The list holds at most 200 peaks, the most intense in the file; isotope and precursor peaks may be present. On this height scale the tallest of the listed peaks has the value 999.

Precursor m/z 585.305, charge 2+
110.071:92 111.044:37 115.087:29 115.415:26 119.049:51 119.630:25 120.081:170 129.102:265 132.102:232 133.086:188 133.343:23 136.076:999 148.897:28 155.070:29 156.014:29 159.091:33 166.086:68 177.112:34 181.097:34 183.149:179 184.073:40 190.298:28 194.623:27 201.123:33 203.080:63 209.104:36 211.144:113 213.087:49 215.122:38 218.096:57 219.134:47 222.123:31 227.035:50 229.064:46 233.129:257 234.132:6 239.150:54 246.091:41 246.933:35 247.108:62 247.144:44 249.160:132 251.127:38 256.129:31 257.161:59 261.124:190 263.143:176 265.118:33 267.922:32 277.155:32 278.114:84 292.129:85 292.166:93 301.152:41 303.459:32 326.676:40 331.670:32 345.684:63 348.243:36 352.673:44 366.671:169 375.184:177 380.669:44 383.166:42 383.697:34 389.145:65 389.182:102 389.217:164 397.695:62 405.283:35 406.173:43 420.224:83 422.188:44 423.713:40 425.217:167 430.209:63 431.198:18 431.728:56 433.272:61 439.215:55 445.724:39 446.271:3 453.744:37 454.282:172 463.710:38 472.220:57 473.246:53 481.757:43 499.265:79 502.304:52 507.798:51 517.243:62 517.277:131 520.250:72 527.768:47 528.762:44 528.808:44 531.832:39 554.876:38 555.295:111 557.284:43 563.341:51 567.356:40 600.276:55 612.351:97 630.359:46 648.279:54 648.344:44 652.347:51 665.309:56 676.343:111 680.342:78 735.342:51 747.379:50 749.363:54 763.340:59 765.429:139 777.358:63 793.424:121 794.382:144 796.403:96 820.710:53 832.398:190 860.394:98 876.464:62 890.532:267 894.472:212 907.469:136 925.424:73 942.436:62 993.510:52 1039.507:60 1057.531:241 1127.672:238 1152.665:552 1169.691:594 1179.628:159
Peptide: LPYKQYNML
Confidence in the match: near certain
Molecular formula: C55H84N12O14S
Theoretical neutral mass: 1168.5951 Da
Share of listed intensity explained: 26%
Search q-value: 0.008
From protein: Dedicator of cytokinesis protein 8 (DOCK8, Q8NF50)
Observed mass: 1168.595 Da
Annotation:
y1 132.102
imm. Y 136.076
a2 183.149
b2 211.144
y2 263.143
internal PYK 389.217
internal QYN 406.173
internal YKQ 420.224
b7-NH3(2+) 445.724
b4 502.304
internal PYKQ 517.277
y8-NH3(2+) 520.250
y8(2+) 528.762
b5-H2O 612.351
b5 630.359
internal PYKQY 680.342
a6 765.429
b6 793.424
internal PYKQYN 794.382
y6 796.403
b7 907.469
y7-NH3 942.436

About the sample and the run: Sample source (organism): Homo sapiens. The peptides were analyzed without enzymatic digestion. MS used: orbitrap.